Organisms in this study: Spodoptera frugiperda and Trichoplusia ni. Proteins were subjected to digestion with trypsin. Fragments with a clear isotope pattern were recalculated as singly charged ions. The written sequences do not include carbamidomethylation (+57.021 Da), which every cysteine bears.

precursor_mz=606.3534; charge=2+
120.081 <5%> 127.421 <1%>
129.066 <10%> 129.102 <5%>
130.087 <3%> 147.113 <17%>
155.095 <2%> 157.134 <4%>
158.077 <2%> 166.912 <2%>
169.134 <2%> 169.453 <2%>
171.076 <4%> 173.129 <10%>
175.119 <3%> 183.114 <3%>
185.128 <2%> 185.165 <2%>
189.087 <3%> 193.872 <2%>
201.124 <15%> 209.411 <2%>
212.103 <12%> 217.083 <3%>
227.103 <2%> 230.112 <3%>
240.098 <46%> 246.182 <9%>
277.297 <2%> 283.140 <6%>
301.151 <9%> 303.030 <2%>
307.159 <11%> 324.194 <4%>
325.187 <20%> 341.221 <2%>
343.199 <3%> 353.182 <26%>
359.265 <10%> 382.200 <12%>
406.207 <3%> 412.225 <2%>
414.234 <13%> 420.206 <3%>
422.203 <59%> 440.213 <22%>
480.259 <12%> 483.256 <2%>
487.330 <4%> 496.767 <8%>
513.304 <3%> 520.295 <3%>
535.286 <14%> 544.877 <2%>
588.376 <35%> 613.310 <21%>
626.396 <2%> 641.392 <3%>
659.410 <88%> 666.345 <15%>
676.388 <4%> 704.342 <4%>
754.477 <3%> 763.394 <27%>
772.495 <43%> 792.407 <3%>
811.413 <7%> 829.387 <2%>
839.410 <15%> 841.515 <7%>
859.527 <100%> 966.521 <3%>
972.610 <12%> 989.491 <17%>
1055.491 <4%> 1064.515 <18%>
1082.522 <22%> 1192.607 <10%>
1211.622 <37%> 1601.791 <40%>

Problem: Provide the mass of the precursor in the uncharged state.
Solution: 1210.692 Da, i.e. (m/z − 1.00728) × 2.

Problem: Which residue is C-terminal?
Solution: Lysine (K).

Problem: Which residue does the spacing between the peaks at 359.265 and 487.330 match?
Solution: The residue mass of glutamine (Q) is 128.059, which matches the gap of 128.065.

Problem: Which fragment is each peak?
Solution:
147.113  y1+
246.182  y2+
359.265  y3+
487.330  y4+
588.376  y5+
659.410  y6+
772.495  y7+
859.527  y8+
972.610  y9+
240.098  b2+
353.182  b3+
440.213  b4+
966.521  b9+
129.102  y1-H2O+
130.087  y1-NH3+
754.477  y7-H2O+
841.515  y8-H2O+
422.203  b4-H2O+
535.286  b5-H2O+
212.103  a2+
325.187  a3+
157.134  internal-LA-CO
173.129  internal-IS-CO
183.114  internal-IS-H2O
185.128  internal-LA
201.124  internal-IS
230.112  internal-TQ
283.140  internal-ATQ-H2O
301.151  internal-ATQ
341.221  internal-QLV
343.199  internal-TQL
414.234  internal-LATQ

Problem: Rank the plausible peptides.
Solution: [-17.0265]-QQISLATQLVK, probability 0.99

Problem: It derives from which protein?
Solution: T-complex protein 1 subunit epsilon (LOC118279920, A0A9R0F2X2, Spodoptera frugiperda), residues 516 to 526; the same sequence is also encoded elsewhere (other genes: 1).

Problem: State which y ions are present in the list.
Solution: y1, y2, y3, y4, y5, y6, y7, y8 and y9.

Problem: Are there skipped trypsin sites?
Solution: None present.